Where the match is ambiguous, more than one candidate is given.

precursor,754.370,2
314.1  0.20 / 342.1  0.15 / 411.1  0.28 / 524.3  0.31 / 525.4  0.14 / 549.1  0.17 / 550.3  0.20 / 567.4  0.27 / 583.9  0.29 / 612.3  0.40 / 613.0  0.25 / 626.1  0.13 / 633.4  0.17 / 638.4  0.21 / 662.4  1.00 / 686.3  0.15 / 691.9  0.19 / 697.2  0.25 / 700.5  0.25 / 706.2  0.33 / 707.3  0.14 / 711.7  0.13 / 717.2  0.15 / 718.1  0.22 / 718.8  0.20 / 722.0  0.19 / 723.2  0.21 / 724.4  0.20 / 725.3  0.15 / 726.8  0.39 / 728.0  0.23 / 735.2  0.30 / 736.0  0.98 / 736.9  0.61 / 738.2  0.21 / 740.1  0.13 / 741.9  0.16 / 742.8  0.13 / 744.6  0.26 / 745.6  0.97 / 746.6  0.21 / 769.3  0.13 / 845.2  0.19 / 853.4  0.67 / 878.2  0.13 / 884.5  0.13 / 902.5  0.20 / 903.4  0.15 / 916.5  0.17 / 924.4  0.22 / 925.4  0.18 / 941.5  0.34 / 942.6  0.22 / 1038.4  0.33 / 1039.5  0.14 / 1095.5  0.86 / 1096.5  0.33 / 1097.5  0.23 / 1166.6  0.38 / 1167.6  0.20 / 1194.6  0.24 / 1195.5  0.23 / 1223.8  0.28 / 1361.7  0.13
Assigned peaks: 411.1 (y3); 524.3 (y4); 738.2 (y6); 853.4 (y7); 924.4 (y8); 1038.4 (y9); 1095.5 (y10); 1194.6 (y11); 662.4 (y12++); 718.8 (y13++); 314.1 (b3); 1361.7 (b13); 567.4 (b6-NH3); 638.4 (b7-NH3); 745.6 (p-H2O++); 525.4 (y4 isotope); 1039.5 (y9 isotope); 1096.5 (y10 isotope)
Ranked matches: {"ALEVGNADDVLTM(+31.99)K": "high, 85%", "another sequence or form": "very low, 15%"}
Modifications: dioxidation on M13
Molecular formula: C62H106N16O25S
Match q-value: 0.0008
Protein's organism: Hathewaya histolytica
Neutral mass: 1506.725 Da
Order not fixed by the main ion series: D9-V10, T12-M13

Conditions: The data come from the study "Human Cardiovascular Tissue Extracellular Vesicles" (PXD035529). The study characterises the proteome of tissue-entrapped extracellular vesicles from human cardiovascular tissues to understand their role in vascular and valvular calcification. Vesicles were isolated from carotid arteries (endarterectomy tissue) and aortic valves, both normal and diseased, by enzymatic digestion, serial ultracentrifugation and density-gradient separation. Conditions of this sample: organism: Homo sapiens; material: carotid artery tissue extracellular vesicles. Protein digestion was performed with trypsin. Tandem mass spectra were obtained on Orbitrap Fusion Lumos by means of CID fragmentation. MS2 resolution: low (0.5 m/z tolerance).